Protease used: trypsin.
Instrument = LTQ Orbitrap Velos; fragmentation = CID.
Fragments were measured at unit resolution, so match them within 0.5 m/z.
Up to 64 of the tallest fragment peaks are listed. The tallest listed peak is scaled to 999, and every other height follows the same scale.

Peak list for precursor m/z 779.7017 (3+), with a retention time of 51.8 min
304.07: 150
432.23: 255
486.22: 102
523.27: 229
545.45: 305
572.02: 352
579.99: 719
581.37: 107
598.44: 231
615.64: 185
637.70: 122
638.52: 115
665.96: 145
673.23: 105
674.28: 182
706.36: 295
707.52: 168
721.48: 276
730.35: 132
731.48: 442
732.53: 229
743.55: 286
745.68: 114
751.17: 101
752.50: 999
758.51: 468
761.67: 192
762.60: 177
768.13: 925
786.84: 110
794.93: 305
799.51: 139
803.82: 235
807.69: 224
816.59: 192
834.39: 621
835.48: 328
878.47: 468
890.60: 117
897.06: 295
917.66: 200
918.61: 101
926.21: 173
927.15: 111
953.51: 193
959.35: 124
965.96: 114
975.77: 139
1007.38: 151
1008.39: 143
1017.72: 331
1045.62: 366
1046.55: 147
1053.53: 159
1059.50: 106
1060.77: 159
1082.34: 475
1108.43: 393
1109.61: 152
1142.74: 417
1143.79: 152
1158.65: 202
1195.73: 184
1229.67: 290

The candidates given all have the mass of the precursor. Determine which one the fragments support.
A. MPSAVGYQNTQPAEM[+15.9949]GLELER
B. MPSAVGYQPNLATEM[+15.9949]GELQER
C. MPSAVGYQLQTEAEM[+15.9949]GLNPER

Best fit: B

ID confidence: 99%
What each peak is: 432.23 (y3); 486.22 (b5); 523.27 (b10 2+); 545.45 (y4); 579.99 (b11 2+); 615.64 (b12 2+); 665.96 (b13 2+); 674.28 (y5); 706.36 (b7); 707.52 (b7 13C); 721.48 (b14-H2O 2+); 730.35 (b14 2+); 731.48 (y6); 732.53 (y6 13C); 743.55 (y13-H2O 2+); 752.50 (y13 2+); 794.93 (b15-H2O 2+); 816.59 (y14 2+); 834.39 (b8); 835.48 (b8 13C); 878.47 (y7); 897.06 (b17 2+); 917.66 (y16-H2O 2+); 953.51 (b18 2+); 1007.38 (y8); 1017.72 (b19 2+); 1045.62 (b10); 1046.55 (b10 13C); 1082.34 (b20 2+); 1108.43 (y9); 1109.61 (y9 13C); 1158.65 (b11); 1229.67 (b12)